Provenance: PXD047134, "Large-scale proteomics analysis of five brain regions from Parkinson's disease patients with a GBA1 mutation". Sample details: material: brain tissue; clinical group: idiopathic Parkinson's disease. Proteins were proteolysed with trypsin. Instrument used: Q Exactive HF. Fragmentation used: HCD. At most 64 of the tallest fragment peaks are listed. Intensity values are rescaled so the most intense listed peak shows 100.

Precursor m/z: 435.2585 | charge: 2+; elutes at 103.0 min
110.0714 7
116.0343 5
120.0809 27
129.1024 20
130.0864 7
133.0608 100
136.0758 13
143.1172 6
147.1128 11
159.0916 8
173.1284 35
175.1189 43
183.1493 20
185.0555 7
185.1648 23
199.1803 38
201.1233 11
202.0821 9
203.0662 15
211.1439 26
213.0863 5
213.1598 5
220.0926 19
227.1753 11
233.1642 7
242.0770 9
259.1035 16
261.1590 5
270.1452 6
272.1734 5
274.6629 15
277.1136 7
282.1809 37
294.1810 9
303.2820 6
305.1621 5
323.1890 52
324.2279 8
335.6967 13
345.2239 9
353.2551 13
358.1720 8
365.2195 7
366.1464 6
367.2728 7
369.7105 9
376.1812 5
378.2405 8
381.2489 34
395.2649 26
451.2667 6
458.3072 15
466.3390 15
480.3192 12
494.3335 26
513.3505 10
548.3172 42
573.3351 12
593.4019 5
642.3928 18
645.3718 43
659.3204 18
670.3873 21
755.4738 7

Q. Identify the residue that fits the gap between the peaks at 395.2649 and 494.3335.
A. The spacing of 99.0686 matches valine (V), whose residue mass is 99.0684.

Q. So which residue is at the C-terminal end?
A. It is asparagine (N).

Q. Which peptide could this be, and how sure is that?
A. LPLAVVGSN [99%]

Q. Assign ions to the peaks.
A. 116.0343 [y1-NH3]; 133.0608 [y1]; 183.1493 [a2]; 202.0821 [y2-H2O]; 203.0662 [y2-NH3]; 211.1439 [b2]; 220.0926 [y2]; 259.1035 [y3-H2O]; 277.1136 [y3]; 282.1809 [int PLA]; 324.2279 [b3]; 358.1720 [y4-H2O]; 367.2728 [a4]; 376.1812 [y4]; 381.2489 [int PLAV]; 395.2649 [b4]; 466.3390 [a5]; 480.3192 [int PLAVV]; 494.3335 [b5]; 593.4019 [b6]

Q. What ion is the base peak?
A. The peak at m/z 133.0608 is y1: the last residue (N), charge 1+.

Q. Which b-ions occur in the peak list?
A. b2, b3, b4, b5 and b6.

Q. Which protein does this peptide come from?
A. Septin-7 (SEPTIN7, Q16181), residues 244 to 252.

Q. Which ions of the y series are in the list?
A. y1, y2, y3 and y4.